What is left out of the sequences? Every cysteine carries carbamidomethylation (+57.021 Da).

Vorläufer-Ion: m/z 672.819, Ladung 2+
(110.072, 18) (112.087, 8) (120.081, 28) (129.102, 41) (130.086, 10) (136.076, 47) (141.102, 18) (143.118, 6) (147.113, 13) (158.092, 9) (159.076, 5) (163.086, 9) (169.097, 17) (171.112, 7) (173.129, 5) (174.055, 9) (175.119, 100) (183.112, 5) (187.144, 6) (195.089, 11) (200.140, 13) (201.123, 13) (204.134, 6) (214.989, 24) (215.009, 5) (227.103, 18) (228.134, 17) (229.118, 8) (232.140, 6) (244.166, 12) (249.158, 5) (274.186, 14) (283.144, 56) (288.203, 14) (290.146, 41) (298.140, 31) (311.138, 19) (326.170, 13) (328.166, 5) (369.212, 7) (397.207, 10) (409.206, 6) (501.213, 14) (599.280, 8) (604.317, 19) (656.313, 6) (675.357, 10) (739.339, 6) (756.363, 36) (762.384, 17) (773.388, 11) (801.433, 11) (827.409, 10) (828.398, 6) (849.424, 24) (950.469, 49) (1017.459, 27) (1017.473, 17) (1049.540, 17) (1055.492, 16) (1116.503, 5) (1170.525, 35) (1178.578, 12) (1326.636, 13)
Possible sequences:
#1 FYW(kyn)APTREDR 90%
Elemental formula: C61H85N17O18; Theoretical neutral mass: 1343.6258 Da; Intensity explained: 45%; Bonds covered: 6 of 9; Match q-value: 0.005; Precursor neutral mass: 1343.623 Da; Order taken from the database: P5-E8
What each peak is: 112.087 imm(R-NH3); 120.081 imm(F); 136.076 imm(Y); 141.102 AP-CO internal; 158.092 y1-NH3; 169.097 AP internal; 175.119 y1; 283.144 a2; 290.146 y2; 311.138 b2; 501.213 b3; 599.280 y9 2+; 756.363 y6-NH3; 773.388 y6; 827.409 y7-NH3; 1017.473 y8-NH3; 1055.492 b8; 1170.525 b9

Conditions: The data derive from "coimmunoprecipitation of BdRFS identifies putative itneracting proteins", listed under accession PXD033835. Sample source (organism): Brachypodium distachyon. Conditions of this sample: material: leaf; health: healthy; extract: co-immunoprecipitation eluate, in-gel trypsin digest. For digestion, trypsin was used. Mass spectrometer used: Q Exactive HF. The peak lists were processed by MaxQuant, which moves fragments of known charge to their 1+ m/z.